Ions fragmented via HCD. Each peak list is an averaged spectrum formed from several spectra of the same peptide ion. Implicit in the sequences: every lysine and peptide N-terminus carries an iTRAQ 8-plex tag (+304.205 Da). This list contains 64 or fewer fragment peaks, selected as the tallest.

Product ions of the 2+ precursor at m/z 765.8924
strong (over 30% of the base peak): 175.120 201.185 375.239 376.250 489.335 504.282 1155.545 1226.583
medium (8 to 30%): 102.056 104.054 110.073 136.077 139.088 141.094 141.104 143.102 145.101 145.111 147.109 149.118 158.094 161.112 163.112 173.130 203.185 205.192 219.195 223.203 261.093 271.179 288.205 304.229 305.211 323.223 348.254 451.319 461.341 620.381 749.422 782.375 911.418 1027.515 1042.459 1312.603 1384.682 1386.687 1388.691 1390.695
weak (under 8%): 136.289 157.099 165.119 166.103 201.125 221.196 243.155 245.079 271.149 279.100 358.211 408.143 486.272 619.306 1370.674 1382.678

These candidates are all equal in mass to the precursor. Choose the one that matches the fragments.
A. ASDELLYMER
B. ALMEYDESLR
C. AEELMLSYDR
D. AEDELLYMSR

ALMEYDESLR, listed as B.

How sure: secure
Fragment ions:
376.25	b1
175.12	y1
504.28	y4
1155.55	y9
489.34	b2
375.24	y3
1042.46	y8
782.38	y6
305.21	whole tag
158.09	y1-NH3
749.42	b4
136.08	imm(Y)
911.42	y7
1027.52	b6
620.38	b3
271.18	y2-NH3
348.25	a1
288.21	y2
261.09	internal ME
461.34	a2
104.05	imm(M)
173.13	internal SL-CO
102.06	imm(E)
486.27	y4-H2O
619.31	y5
201.13	internal SL
358.21	y3-NH3
245.08	internal DE
408.14	internal EYD
279.10	internal YD